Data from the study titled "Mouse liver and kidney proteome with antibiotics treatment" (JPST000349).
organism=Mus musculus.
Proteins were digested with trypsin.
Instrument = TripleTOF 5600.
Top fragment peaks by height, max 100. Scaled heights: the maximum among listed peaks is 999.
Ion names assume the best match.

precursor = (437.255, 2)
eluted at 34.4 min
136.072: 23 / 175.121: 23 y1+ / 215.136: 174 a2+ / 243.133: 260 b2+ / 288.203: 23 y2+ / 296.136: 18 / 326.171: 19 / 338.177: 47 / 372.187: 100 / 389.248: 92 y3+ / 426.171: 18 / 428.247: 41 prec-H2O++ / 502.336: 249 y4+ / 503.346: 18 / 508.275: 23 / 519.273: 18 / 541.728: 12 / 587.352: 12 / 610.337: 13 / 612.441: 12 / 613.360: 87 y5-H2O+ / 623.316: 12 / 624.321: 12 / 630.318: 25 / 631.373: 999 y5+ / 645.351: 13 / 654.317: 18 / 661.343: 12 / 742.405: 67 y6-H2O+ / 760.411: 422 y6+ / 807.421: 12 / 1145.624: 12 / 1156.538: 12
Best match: LEELTLR, probability 99%
PTMs: none
Molecular formula: C38H68N10O13
Calculated monoisotopic mass: 872.4967 Da
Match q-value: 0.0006
Protein: Hypoxia up-regulated protein 1 (Hyou1, Q9JKR6)
Residues: 723-729